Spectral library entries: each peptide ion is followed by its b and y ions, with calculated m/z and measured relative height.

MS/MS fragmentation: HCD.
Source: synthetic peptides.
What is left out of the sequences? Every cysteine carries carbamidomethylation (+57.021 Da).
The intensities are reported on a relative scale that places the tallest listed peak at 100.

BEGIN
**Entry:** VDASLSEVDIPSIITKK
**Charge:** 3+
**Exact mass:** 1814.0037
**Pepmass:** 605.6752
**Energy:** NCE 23
Mz = 215.103; rel = 37; annotation = b2
Mz = 286.140; rel = 10; annotation = b3
Mz = 373.172; rel = 4; annotation = b4
Mz = 376.255; rel = 1; annotation = y3
Mz = 393.758; rel = 10; annotation = y7^2+
Mz = 450.300; rel = 4; annotation = y8^2+
Mz = 486.256; rel = 4; annotation = b5
Mz = 489.340; rel = 2; annotation = y4
Mz = 507.813; rel = 2; annotation = y9^2+
Mz = 557.348; rel = 4; annotation = y10^2+
Mz = 621.869; rel = 4; annotation = y11^2+
Mz = 665.385; rel = 38; annotation = y12^2+
Mz = 689.456; rel = 1; annotation = y6
Mz = 702.330; rel = 4; annotation = b7
Mz = 721.927; rel = 29; annotation = y13^2+
Mz = 765.443; rel = 40; annotation = y14^2+
Mz = 786.508; rel = 20; annotation = y7
Mz = 800.961; rel = 100; annotation = y15^2+
Mz = 858.475; rel = 60; annotation = y16^2+
Mz = 899.592; rel = 3; annotation = y8
Mz = 916.426; rel = 7; annotation = b9
Mz = 1014.619; rel = 5; annotation = y9
Mz = 1113.688; rel = 2; annotation = y10
END

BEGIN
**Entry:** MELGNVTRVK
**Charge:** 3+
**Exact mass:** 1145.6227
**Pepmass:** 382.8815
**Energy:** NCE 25
Mz = 147.113; rel = 8; annotation = y1
Mz = 246.181; rel = 3; annotation = y2
Mz = 252.169; rel = 1; annotation = y4^2+
Mz = 261.090; rel = 29; annotation = b2
Mz = 301.703; rel = 3; annotation = y5^2+
Mz = 358.724; rel = 11; annotation = y6^2+
Mz = 374.174; rel = 2; annotation = b3
Mz = 387.235; rel = 42; annotation = y7^2+
Mz = 402.282; rel = 6; annotation = y3
Mz = 443.777; rel = 100; annotation = y8^2+
Mz = 503.330; rel = 44; annotation = y4
Mz = 508.298; rel = 70; annotation = y9^2+
Mz = 545.239; rel = 2; annotation = b5
Mz = 602.398; rel = 17; annotation = y5
Mz = 716.441; rel = 11; annotation = y6
Mz = 773.463; rel = 36; annotation = y7
END

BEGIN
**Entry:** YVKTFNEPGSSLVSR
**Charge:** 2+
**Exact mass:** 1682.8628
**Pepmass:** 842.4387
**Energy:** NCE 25
Mz = 175.119; rel = 4; annotation = y1
Mz = 262.151; rel = 11; annotation = y2
Mz = 263.139; rel = 3; annotation = b2
Mz = 361.219; rel = 3; annotation = y3
Mz = 391.234; rel = 10; annotation = b3
Mz = 492.282; rel = 18; annotation = b4
Mz = 639.350; rel = 13; annotation = b5
Mz = 705.389; rel = 3; annotation = y7
Mz = 711.373; rel = 100; annotation = y13^2+
Mz = 711.867; rel = 36; annotation = b13^2+
Mz = 753.393; rel = 8; annotation = b6
Mz = 760.907; rel = 9; annotation = y14^2+
Mz = 802.442; rel = 80; annotation = y8
Mz = 882.436; rel = 30; annotation = b7
Mz = 931.484; rel = 16; annotation = y9
Mz = 979.488; rel = 3; annotation = b8
Mz = 1045.527; rel = 34; annotation = y10
Mz = 1192.596; rel = 30; annotation = y11
Mz = 1293.643; rel = 51; annotation = y12
Mz = 1421.738; rel = 4; annotation = y13
END

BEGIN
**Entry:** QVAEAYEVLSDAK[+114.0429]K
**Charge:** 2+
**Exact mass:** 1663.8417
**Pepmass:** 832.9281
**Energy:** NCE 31
Mz = 147.113; rel = 17; annotation = y1
Mz = 228.134; rel = 54; annotation = b2
Mz = 299.171; rel = 26; annotation = b3
Mz = 389.251; rel = 34; annotation = y2
Mz = 428.214; rel = 16; annotation = b4
Mz = 460.288; rel = 38; annotation = y3
Mz = 499.251; rel = 16; annotation = b5
Mz = 575.315; rel = 26; annotation = y4
Mz = 662.347; rel = 86; annotation = y5
Mz = 719.365; rel = 4; annotation = y12^2+
Mz = 775.431; rel = 100; annotation = y6
Mz = 791.357; rel = 10; annotation = b7
Mz = 874.499; rel = 69; annotation = y7
Mz = 890.425; rel = 5; annotation = b8
Mz = 1003.542; rel = 83; annotation = y8
Mz = 1166.605; rel = 86; annotation = y9
Mz = 1237.642; rel = 64; annotation = y10
Mz = 1366.685; rel = 29; annotation = y11
Mz = 1437.722; rel = 78; annotation = y12
Mz = 1536.790; rel = 3; annotation = y13
END

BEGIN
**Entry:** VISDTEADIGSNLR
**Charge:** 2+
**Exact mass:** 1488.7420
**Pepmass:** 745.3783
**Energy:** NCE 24
Mz = 175.119; rel = 5; annotation = y1
Mz = 213.160; rel = 67; annotation = b2
Mz = 288.203; rel = 4; annotation = y2
Mz = 300.192; rel = 13; annotation = b3
Mz = 402.246; rel = 6; annotation = y3
Mz = 415.219; rel = 10; annotation = b4
Mz = 489.278; rel = 13; annotation = y4
Mz = 516.266; rel = 10; annotation = b5
Mz = 538.273; rel = 5; annotation = y10^2+
Mz = 546.299; rel = 71; annotation = y5
Mz = 639.302; rel = 11; annotation = y12^2+
Mz = 645.309; rel = 10; annotation = b6
Mz = 659.383; rel = 28; annotation = y6
Mz = 695.844; rel = 7; annotation = y13^2+
Mz = 716.346; rel = 6; annotation = b7
Mz = 774.410; rel = 37; annotation = y7
Mz = 831.373; rel = 13; annotation = b8
Mz = 845.448; rel = 48; annotation = y8
Mz = 944.457; rel = 6; annotation = b9
Mz = 974.490; rel = 27; annotation = y9
Mz = 1001.479; rel = 2; annotation = b10
Mz = 1075.538; rel = 18; annotation = y10
Mz = 1190.565; rel = 16; annotation = y11
Mz = 1277.597; rel = 100; annotation = y12
Mz = 1390.681; rel = 1; annotation = y13
END

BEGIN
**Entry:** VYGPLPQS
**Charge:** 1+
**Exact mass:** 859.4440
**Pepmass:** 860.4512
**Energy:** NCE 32
Mz = 234.108; rel = 5; annotation = y2
Mz = 263.139; rel = 2; annotation = b2
Mz = 320.160; rel = 5; annotation = b3
Mz = 331.161; rel = 100; annotation = y3
Mz = 417.213; rel = 3; annotation = b4
Mz = 444.245; rel = 2; annotation = y4
Mz = 530.297; rel = 4; annotation = b5
Mz = 541.298; rel = 3; annotation = y5
Mz = 598.320; rel = 6; annotation = y6
Mz = 627.350; rel = 1; annotation = b6
Mz = 755.409; rel = 1; annotation = b7
Mz = 761.383; rel = 2; annotation = y7
END

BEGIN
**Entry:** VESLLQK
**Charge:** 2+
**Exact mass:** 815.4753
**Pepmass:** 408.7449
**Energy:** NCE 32
Mz = 147.113; rel = 16; annotation = y1
Mz = 229.118; rel = 45; annotation = b2
Mz = 275.171; rel = 48; annotation = y2
Mz = 316.150; rel = 6; annotation = b3
Mz = 388.255; rel = 43; annotation = y3
Mz = 501.340; rel = 14; annotation = y4
Mz = 588.372; rel = 100; annotation = y5
Mz = 717.414; rel = 65; annotation = y6
END

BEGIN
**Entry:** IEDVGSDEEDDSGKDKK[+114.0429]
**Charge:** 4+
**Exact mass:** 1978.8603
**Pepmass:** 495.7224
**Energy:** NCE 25
Mz = 243.134; rel = 11; annotation = b2
Mz = 345.201; rel = 2; annotation = y5^2+
Mz = 358.161; rel = 20; annotation = b3
Mz = 388.717; rel = 13; annotation = y6^2+
Mz = 389.251; rel = 15; annotation = y2
Mz = 422.193; rel = 1; annotation = y10^3+
Mz = 446.230; rel = 14; annotation = y7^2+
Mz = 457.229; rel = 19; annotation = b4
Mz = 460.536; rel = 7; annotation = y11^3+
Mz = 489.546; rel = 6; annotation = y12^3+
Mz = 503.744; rel = 63; annotation = y8^2+
Mz = 514.251; rel = 17; annotation = b5
Mz = 541.576; rel = 1; annotation = y14^3+
Mz = 568.265; rel = 100; annotation = y9^2+
Mz = 573.911; rel = 1; annotation = b16^3+
Mz = 601.283; rel = 8; annotation = b6
Mz = 632.786; rel = 62; annotation = y10^2+
Mz = 689.394; rel = 2; annotation = y5
Mz = 690.300; rel = 43; annotation = y11^2+
Mz = 716.310; rel = 15; annotation = b7
Mz = 733.816; rel = 7; annotation = y12^2+
Mz = 762.326; rel = 12; annotation = y13^2+
Mz = 776.426; rel = 4; annotation = y6
Mz = 845.352; rel = 2; annotation = b8
Mz = 891.453; rel = 2; annotation = y7
Mz = 1006.480; rel = 2; annotation = y8
END

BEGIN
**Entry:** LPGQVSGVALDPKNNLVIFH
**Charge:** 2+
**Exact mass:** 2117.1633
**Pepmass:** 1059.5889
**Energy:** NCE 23
Mz = 156.077; rel = 13; annotation = y1
Mz = 303.145; rel = 25; annotation = y2
Mz = 396.224; rel = 4; annotation = b4
Mz = 416.229; rel = 17; annotation = y3
Mz = 495.293; rel = 9; annotation = b5
Mz = 515.298; rel = 5; annotation = y4
Mz = 582.325; rel = 4; annotation = b6
Mz = 639.346; rel = 2; annotation = b7
Mz = 738.414; rel = 17; annotation = b8
Mz = 809.452; rel = 8; annotation = b9
Mz = 812.446; rel = 3; annotation = y15^2+
Mz = 856.468; rel = 3; annotation = y7
Mz = 908.520; rel = 12; annotation = b18^2+
Mz = 922.536; rel = 14; annotation = b10
Mz = 926.010; rel = 2; annotation = y17^2+
Mz = 954.521; rel = 21; annotation = y18^2+
Mz = 982.054; rel = 27; annotation = b19^2+
Mz = 1003.047; rel = 12; annotation = y19^2+
Mz = 1037.563; rel = 100; annotation = b11
Mz = 1081.615; rel = 88; annotation = y9
Mz = 1196.642; rel = 9; annotation = y10
Mz = 1309.726; rel = 4; annotation = y11
Mz = 1380.763; rel = 9; annotation = y12
Mz = 1536.853; rel = 3; annotation = y14
Mz = 1623.885; rel = 4; annotation = y15
Mz = 1702.949; rel = 6; annotation = b17
Mz = 1816.033; rel = 5; annotation = b18
Mz = 1963.101; rel = 3; annotation = b19
END